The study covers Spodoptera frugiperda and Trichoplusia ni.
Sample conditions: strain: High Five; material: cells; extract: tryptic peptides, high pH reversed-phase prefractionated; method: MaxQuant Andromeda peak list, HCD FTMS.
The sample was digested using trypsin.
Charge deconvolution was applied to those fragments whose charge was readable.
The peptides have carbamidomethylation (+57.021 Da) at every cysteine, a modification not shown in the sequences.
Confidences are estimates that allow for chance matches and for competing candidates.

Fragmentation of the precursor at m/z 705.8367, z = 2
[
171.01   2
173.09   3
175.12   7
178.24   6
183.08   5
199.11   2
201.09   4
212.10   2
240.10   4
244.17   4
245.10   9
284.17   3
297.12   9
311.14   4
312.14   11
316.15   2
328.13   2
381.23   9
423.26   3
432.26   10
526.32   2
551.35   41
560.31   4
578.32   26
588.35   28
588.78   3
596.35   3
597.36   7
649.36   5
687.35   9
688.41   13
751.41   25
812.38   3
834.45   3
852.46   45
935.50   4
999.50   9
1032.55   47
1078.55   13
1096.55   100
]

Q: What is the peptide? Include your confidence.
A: {"EANPM[+15.9949]TYGVSGLR": 0.99}

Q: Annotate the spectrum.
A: 173.09 a2 | 175.12 y1 | 183.08 b2-H2O | 201.09 b2 | 212.10 internal NP | 245.10 internal PM[+15.9949] | 297.12 b3-H2O | 432.26 y4 | 588.35 y6 | 751.41 y7 | 834.45 y8-H2O | 852.46 y8 | 935.50 y9-CH4SO | 999.50 y9 | 1032.55 y10-CH4SO | 1078.55 y10-H2O | 1096.55 y10